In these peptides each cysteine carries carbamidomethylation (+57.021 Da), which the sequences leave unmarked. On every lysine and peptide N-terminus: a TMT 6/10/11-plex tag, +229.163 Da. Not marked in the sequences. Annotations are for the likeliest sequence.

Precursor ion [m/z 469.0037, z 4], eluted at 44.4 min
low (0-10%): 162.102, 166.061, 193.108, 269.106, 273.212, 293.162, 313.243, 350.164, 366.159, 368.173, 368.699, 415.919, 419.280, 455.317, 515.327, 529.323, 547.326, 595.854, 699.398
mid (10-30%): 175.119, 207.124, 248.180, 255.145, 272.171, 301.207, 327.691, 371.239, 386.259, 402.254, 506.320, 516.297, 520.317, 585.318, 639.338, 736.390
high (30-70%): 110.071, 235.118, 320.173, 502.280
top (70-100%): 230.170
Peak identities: 110.071 -> imm(H), 175.119 -> y1, 207.124 -> int(PH-CO), 230.170 -> tag ion, 235.118 -> int(PH), 255.145 -> y2-NH3, 269.106 -> int(HM), 272.171 -> y2, 273.212 -> a1, 301.207 -> b1, 320.173 -> y5++, 366.159 -> int(PHM), 368.173 -> int(HMV), 368.699 -> y6++, 371.239 -> y3, 402.254 -> b2, 455.317 -> int(PK), 502.280 -> y4, 516.297 -> b3, 520.317 -> b6-H3PO4++, 547.326 -> y7++, 585.318 -> b4-H3PO4, 595.854 -> y8++, 639.338 -> y5, 736.390 -> y6
Best hit: ATNS(+79.97)PKPHMVPR, confident
Modified residues: phosphorylation on S4; Elemental formula: C73[13C]8H136N21[15N]2O23PS; Bonds covered: 11 of 11; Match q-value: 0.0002; Species: Homo sapiens; Observed mass: 1871.986 Da

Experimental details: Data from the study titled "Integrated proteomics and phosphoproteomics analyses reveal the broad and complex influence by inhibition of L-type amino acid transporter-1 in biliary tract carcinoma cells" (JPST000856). Species sampled: Homo sapiens. Sample details: strain: HuCCT1; material: biliary tract cancer cells; extract: IMAC phosphopeptide enrichment. The digest was prepared with trypsin. Acquisition was done on Q Exactive.